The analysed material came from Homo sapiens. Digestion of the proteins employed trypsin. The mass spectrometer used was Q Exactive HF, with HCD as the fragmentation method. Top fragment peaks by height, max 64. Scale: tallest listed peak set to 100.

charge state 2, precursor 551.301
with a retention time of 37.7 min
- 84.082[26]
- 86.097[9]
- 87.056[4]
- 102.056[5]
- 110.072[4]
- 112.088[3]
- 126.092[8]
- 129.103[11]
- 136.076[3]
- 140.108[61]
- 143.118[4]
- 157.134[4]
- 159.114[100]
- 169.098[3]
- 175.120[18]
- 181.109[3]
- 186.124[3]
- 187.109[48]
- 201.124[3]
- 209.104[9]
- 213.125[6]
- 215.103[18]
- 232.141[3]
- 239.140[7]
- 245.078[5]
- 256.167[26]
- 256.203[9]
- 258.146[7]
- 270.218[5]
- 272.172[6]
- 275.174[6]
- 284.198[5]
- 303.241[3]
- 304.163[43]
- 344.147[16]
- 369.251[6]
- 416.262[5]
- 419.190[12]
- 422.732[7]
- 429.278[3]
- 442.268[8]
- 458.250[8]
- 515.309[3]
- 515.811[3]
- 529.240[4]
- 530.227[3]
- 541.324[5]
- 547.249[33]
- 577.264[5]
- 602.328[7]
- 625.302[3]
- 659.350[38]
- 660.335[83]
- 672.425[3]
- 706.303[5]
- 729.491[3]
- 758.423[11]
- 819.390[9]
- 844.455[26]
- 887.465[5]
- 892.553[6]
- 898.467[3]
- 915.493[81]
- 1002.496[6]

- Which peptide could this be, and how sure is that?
  #1 SVAK(+56.03)LQDER (confidence 0.90)

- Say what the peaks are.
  [(159.114, "a2"), (660.335, "y5"), (915.493, "y7"), (187.109, "b2"), (304.163, "y2"), (547.249, "y4"), (844.455, "y6"), (256.167, "AK(+56.03) internal"), (175.120, "y1"), (419.190, "y3"), (86.097, "immonium L/I"), (442.268, "b4"), (458.250, "y7(2+)"), (422.732, "y6(2+)"), (258.146, "b3"), (369.251, "AK(+56.03)L internal"), (213.125, "b4-NH3(2+)"), (245.078, "DE internal"), (102.056, "immonium E"), (529.240, "y4-H2O"), (898.467, "y7-NH3"), (530.227, "y4-NH3"), (112.088, "immonium R-NH3"), (169.098, "b2-H2O")]

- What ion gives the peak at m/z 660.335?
  The annotation at m/z 660.335 is y5, which stands for the last 5 residues (LQDER), charge 1+.